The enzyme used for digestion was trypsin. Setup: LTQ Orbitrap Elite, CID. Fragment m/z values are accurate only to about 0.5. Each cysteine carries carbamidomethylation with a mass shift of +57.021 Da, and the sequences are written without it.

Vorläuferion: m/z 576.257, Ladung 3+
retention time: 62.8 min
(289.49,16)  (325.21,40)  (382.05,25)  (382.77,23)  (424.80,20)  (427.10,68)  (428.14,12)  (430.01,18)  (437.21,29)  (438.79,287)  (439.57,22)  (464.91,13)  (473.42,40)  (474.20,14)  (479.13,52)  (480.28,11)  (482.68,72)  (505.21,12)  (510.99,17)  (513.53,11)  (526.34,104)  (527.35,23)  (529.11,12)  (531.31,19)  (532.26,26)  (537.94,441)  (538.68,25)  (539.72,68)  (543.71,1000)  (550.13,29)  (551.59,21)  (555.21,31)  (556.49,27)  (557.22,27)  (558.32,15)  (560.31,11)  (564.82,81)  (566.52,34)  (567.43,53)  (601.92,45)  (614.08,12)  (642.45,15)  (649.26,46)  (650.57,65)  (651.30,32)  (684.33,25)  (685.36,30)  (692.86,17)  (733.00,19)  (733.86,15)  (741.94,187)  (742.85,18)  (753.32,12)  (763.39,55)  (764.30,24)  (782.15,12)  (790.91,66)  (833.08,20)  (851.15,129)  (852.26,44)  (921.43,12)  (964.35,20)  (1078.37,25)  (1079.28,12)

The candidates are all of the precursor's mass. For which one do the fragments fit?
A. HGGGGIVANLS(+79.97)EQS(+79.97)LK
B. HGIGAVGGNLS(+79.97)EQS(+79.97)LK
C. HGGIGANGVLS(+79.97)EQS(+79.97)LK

A

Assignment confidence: 0.99
Marked peaks:
  325.21 b8++
  382.05 b9++
  427.10 y3
  428.14 y3 iso1
  438.79 b10++
  473.42 b11-H3PO4++
  479.13 b6
  480.28 b6 iso1
  482.68 y7++
  526.34 y9-H3PO4++
  537.94 b12-H3PO4++
  539.72 y8++
  543.71 precursor-H3PO4+++
  555.21 y4
  601.92 b13-H3PO4++
  649.26 b8
  684.33 y5
  685.36 b14-H3PO4++
  741.94 b15-H3PO4++
  763.39 b9
  764.30 b9 iso1
  790.91 b15++
  851.15 y6
  852.26 y6 iso1
  964.35 y7
  1078.37 y8
  1079.28 y8 iso1